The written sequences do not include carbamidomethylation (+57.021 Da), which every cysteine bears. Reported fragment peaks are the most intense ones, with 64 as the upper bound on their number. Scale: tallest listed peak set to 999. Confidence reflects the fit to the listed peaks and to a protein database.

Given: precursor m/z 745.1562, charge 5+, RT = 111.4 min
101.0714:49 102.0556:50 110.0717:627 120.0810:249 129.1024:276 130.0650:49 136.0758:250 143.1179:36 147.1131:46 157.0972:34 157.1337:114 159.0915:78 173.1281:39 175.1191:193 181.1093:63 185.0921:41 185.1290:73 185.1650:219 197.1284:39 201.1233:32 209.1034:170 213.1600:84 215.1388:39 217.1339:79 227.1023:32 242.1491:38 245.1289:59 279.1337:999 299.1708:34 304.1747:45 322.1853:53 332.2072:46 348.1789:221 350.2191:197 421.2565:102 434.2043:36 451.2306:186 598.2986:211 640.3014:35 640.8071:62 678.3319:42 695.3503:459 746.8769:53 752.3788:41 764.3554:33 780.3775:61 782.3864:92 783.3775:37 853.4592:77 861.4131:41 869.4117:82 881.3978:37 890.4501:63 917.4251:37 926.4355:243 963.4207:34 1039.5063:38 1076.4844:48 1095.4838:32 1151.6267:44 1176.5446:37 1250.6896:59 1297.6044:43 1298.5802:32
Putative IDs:
#1 VIHALGQSWHPEHFVCTHCKEEIGSSPFFER (0.90)
PTMs: only the fixed ones
Chemical formula: C167H241N47O47S2
Calculated mass: 3720.7354 Da
Share of listed intensity explained: 62%
Bonds covered: 12 of 30
Species: Homo sapiens
Ion assignments: y1 (175.1191); y3 (451.2306); y4 (598.2986); y5 (695.3503); y5^2+ (348.1789); y6 (782.3864); y7 (869.4117); y8 (926.4355); y11 (1297.6044); b2 (213.1600); b3 (350.2191); b4 (421.2565); b13^2+ (746.8769); y3-NH3 (434.2043); y11-H2O^2+ (640.3014); b3-H2O (332.2072); a2 (185.1650); int(SP-CO) (157.0972); int(AL-CO) (157.1337); int(HA-CO) (181.1093); int(SP) (185.0921); int(AL) (185.1290); int(HA) (209.1034); int(PF-CO) (217.1339); int(PE) (227.1023); int(ALG) (242.1491); int(PF) (245.1289); int(LGQ) (299.1708); int(IHA) (322.1853); immonium Q (101.0714); immonium E (102.0556); immonium H (110.0717); immonium F (120.0810); immonium W (159.0915)

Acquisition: Species of origin: Homo sapiens. Protein cleavage by trypsin. Fragment ions were generated by HCD.